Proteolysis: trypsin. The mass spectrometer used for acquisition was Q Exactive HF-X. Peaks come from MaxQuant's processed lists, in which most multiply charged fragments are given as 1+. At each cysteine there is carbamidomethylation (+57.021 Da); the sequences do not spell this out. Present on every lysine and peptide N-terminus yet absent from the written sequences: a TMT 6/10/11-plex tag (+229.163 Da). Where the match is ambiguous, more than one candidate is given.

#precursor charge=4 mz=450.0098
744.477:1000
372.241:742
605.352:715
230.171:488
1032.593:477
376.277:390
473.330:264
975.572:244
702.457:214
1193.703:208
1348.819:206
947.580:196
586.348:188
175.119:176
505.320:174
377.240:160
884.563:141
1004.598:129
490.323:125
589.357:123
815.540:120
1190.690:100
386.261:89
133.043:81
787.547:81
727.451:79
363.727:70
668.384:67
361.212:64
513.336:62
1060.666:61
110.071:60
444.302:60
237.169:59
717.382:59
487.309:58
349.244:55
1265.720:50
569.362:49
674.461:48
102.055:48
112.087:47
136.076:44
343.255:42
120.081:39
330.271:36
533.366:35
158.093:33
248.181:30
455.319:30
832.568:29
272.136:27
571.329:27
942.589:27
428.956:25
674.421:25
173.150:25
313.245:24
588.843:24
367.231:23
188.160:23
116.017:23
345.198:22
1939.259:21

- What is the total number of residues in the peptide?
  Residues: 9.

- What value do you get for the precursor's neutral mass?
  1796.010 Da, found by subtracting 1.00728 from the m/z and multiplying the difference by 4.

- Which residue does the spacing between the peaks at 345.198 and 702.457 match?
  The gap equals 357.259 and corresponds to lysine (K) with a TMT 6/10/11-plex tag, which has a residue mass of 357.258.

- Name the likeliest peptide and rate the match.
    DKLCGPYEK [confident]

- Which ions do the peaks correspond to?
  376.277 is y1 +K; 505.320 is y2 +E; 668.384 is y3 +Y; 345.198 is b1 +D; 702.457 is b2 +K; 815.540 is b3 +L; 975.572 is b4 +C; 1032.593 is b5 +G; 487.309 is y2-H2O; 674.461 is a2; 787.547 is a3; 947.580 is a4; 1004.598 is a5; 102.055 is immonium E; 133.043 is immonium C(cam); 136.076 is immonium Y; 230.171 is cleaved tag

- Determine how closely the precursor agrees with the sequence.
  The m/z calculates to 450.0100, so the error is -0.6 ppm.